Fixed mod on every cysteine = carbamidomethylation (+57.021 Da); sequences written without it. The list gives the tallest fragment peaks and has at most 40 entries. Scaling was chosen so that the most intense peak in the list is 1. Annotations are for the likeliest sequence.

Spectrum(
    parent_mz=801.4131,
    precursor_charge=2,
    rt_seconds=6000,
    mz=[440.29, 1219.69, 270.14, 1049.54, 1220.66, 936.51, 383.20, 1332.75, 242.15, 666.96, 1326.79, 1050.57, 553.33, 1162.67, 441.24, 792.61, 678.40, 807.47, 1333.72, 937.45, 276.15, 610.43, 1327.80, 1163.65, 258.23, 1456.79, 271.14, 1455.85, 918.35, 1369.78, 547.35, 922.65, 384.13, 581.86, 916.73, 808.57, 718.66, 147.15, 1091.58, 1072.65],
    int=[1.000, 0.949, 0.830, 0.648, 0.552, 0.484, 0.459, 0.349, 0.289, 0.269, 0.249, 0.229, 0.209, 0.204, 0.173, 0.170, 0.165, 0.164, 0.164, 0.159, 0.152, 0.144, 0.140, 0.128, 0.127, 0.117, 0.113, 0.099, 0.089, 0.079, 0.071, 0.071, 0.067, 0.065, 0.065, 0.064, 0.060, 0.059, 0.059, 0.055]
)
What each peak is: 440.29 b5+; 1219.69 y10+; 270.14 b3+; 1049.54 y8+; 1220.66 y10+ M+1; 936.51 y7+; 383.20 b4+; 1332.75 y11+; 242.15 a3+; 666.96 y11++; 1326.79 b12+; 1050.57 y8+ M+1; 553.33 b6+; 1162.67 y9+; 441.24 b5+ M+1; 792.61 parent-H2O++; 678.40 y5+; 807.47 y6+; 1333.72 y11+ M+1; 937.45 y7+ M+1; 276.15 y2+; 610.43 y10++; 1327.80 b12+ M+1; 1163.65 y9+ M+1; 258.23 y2-H2O+; 1455.85 b13+; 547.35 y4+; 384.13 b4+ M+1; 581.86 y9++; 808.57 y6+ M+1; 147.15 y1+
Call: [Formyl]-AGLLGLLEEMRDEK
Reliability: 0.90
Next best: none close
Matched intensity: 93% | Cleavages seen: 10 of 13 | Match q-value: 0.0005

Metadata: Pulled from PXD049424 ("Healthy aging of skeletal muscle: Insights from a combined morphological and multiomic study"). Taxonomy: Homo sapiens. The sample: material: skeletal muscle biopsy; clinical group: healthy (no neuromuscular disorder); extract: whole tissue protein lysate, tryptic digest. Peptides were produced with trypsin as the protease. Which instrument and fragmentation? Orbitrap Fusion Lumos and HCD. Fragment masses are of low resolution, good to about 0.5 m/z.